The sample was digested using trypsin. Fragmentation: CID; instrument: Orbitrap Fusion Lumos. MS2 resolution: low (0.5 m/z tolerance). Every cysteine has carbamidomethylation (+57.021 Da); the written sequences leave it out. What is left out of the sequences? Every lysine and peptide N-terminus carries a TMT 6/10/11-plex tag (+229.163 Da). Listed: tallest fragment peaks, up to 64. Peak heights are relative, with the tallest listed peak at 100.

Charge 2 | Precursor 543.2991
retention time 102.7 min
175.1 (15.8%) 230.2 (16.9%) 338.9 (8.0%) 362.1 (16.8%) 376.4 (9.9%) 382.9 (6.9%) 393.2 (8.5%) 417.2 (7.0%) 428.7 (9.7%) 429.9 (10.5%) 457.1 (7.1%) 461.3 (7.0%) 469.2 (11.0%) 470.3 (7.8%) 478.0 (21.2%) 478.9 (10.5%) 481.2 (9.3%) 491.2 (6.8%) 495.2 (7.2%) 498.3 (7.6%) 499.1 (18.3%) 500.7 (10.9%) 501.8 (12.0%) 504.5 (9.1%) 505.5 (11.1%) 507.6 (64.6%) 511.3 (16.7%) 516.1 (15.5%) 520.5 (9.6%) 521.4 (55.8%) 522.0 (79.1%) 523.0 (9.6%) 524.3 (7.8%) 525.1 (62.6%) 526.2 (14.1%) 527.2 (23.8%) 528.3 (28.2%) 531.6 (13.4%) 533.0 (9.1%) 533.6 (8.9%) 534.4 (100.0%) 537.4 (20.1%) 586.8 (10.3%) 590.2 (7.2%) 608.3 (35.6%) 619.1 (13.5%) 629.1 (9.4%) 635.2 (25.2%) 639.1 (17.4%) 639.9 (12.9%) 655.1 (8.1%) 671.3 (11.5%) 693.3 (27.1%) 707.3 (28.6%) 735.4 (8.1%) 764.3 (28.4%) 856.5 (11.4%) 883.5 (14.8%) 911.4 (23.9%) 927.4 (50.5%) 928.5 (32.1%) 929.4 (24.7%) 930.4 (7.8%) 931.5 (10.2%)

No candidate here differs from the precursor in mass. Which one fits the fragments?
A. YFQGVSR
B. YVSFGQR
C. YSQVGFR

Selected: C, YSQVGFR. Ion types: b and y; matched: 4 for A, 5 for B and 8 for C.

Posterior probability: 90%
Fragment assignments: 175.1 [y_1], 693.3 [y_6], 393.2 [b_1], 608.3 [b_3], 707.3 [b_4], 764.3 [b_5], 911.4 [b_6], 362.1 [y_3-NH3], 461.3 [y_4-NH3], 590.2 [b_3-H2O], 534.4 [p-H2O 2+]